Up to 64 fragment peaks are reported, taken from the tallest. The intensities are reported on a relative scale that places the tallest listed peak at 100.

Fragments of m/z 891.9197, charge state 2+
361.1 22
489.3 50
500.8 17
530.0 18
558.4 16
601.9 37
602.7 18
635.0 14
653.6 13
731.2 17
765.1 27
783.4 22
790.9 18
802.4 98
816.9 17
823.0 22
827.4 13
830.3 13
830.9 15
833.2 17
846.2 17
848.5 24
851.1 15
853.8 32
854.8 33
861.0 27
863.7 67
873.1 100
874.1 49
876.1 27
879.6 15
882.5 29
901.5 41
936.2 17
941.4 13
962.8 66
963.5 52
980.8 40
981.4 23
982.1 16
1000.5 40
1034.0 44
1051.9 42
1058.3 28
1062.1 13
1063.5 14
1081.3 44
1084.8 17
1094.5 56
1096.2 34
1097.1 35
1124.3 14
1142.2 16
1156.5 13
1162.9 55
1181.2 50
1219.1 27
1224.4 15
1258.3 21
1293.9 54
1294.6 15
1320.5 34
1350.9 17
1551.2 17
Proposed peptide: EFTM(+15.99)EEVVAEIQEGR (99%)
Molecular formula: C75H119N19O29S
Calculated mass: 1781.8142 Da
Precursor error: +6.0 ppm
Backbone bonds with an ion: 7 of 14
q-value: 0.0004
Source protein: ATP-dependent 6-phosphofructokinase (pfkA, A0A2T5ILH8)
Residues: 195-209
Protein's organism: Trichococcus patagoniensis
Measured neutral mass: 1781.825 Da
Fragment assignments:
- y3, 361.1
- y4, 489.3
- y9^2, 500.8
- y6, 731.2
- b6-H2O, 765.1
- b6, 783.4
- y7, 802.4
- y14^2, 827.4
- b7, 882.5
- y8, 901.5
- b8, 981.4
- y9, 1000.5
- b11, 1294.6

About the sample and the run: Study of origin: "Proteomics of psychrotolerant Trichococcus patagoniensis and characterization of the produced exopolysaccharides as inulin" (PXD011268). The sample was taken from Trichococcus patagoniensis. Sample details: strain: DSM 18806T; material: cells; treatment: growth at 30 °C; extract: French press lysate, in-gel tryptic digest; fraction: gel slice c. Protein digestion was performed with trypsin. The peptide ions were fragmented by CID; the mass spectrometer was LTQ Orbitrap. The fragment scans are low resolution (about ±0.5 m/z).